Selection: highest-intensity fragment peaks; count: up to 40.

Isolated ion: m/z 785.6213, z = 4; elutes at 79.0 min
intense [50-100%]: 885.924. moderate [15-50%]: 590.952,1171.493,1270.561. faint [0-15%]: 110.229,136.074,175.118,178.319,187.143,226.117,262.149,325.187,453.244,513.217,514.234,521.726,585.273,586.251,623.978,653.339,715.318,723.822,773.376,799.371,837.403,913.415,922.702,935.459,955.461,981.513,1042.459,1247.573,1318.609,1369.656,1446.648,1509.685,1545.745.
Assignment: FPVYEYNEEVVPQVQAEYEQAIHDSR
ID confidence: 98%
Mods: none | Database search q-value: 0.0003 | Precursor neutral mass: 3138.456 Da
Peaks accounted for:
175.118: y(1)
262.149: y(2)
514.234: y(4)
955.461: y(8)
1247.573: y(10)
1318.609: y(11)
1446.648: y(12)
723.822: y(12)(2+)
1545.745: y(13)
773.376: y(13)(2+)
837.403: y(14)(2+)
885.924: y(15)(2+)
590.952: y(15)(3+)
935.459: y(16)(2+)
623.978: y(16)(3+)
799.371: b(6)
913.415: b(7)
1042.459: b(8)
1171.493: b(9)
1270.561: b(10)
1369.656: b(11)
715.318: y(12)-NH3(2+)
226.117: int(PQ)
325.187: int(VPQ)
453.244: int(PQVQ)
136.074: immonium Y

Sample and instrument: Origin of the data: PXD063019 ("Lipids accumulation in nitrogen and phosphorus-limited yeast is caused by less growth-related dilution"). Organisms in this study: Yarrowia lipolytica and Rhodotorula toruloides. Sample conditions: strain: IFO0880; material: cells; method: label-free data-dependent acquisition, Orbitrap Fusion Lumos. Peptides were generated by digestion with trypsin. Fragmentation type: HCD.